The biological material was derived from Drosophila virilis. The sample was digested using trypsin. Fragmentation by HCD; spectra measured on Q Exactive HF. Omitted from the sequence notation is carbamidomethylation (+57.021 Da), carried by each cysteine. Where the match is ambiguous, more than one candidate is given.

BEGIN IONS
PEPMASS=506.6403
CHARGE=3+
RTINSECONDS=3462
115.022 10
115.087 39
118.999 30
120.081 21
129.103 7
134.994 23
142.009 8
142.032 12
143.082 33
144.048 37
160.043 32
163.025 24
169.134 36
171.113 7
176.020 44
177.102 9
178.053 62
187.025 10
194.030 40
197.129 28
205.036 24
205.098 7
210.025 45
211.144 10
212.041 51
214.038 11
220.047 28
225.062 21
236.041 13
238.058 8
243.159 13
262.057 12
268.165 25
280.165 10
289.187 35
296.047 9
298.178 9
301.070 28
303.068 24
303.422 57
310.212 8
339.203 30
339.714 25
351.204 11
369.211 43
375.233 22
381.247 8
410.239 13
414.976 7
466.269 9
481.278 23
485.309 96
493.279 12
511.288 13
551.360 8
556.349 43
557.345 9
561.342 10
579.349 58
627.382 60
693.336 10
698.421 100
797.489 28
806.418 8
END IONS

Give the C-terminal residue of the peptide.
Lysine, written K.

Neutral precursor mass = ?
From (m/z − 1.00728) × 3 we get 1516.899 Da.

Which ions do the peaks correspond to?
mz,ion
115.09,a2
129.10,y1-H2O
143.08,b2
243.16,y5++
268.17,APV internal
280.17,PVT-H2O internal
289.19,y3
298.18,PVT internal
310.21,PLV internal
339.20,b4
369.21,APVT internal
381.25,APLV internal
466.27,PVTAP internal
485.31,y5
493.28,b6-H2O
511.29,b6
556.35,y6
579.35,PVTAPL internal
627.38,y7
698.42,y8
797.49,y9

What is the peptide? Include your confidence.
1) AAPVTAPLVAAAPVAAK (confident)

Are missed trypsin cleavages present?
The peptide contains none.

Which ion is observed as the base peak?
The peak at m/z 698.421 belongs to y8, i.e. the last 8 residues (AAAPVAAK), charge 1+.